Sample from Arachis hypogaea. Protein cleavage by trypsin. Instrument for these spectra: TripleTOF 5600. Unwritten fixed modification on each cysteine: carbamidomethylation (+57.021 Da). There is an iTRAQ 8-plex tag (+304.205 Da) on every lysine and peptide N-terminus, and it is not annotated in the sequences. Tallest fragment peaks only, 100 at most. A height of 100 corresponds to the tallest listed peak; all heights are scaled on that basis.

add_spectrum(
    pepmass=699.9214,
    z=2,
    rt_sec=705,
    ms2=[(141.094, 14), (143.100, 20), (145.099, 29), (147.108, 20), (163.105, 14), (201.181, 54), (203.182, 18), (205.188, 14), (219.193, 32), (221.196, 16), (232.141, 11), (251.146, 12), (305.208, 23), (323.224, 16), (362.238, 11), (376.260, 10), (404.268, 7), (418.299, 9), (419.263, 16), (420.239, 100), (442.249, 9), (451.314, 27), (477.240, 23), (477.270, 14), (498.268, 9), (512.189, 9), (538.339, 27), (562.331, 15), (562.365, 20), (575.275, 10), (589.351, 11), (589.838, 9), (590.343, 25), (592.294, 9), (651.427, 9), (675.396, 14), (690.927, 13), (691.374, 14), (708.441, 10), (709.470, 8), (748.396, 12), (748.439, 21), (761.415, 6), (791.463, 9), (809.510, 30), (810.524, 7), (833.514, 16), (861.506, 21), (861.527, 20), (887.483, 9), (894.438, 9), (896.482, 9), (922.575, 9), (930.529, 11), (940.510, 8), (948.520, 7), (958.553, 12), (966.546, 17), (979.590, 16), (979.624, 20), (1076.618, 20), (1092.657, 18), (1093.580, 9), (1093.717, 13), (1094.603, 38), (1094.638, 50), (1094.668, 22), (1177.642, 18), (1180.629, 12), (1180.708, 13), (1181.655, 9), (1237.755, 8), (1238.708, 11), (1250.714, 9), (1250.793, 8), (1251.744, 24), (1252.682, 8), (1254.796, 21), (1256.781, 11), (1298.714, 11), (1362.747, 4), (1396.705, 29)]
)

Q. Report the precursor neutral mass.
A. Mass (neutral) 1397.828 Da, computed as (m/z − 1.00728) × 2.

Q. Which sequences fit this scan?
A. DGLTGLSK (near certain)

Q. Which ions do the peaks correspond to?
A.
b1 420.239
y1 451.314
b2 477.270
b3 590.343
y3 651.427
precursor-H2O^2 690.927
y5 809.510
b6 861.506
y6 922.575
b7-H2O 930.529
b7 948.520
y7 979.624

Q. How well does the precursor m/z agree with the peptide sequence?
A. -4.1 ppm, based on a calculated m/z of 699.9243.

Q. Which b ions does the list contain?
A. b1, b2, b3, b6 and b7.

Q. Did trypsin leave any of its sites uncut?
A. Missed cleavages: none.

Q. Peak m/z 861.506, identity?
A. That's b6 at m/z 861.506, in other words the first 6 residues (DGLTGL), charge 1+.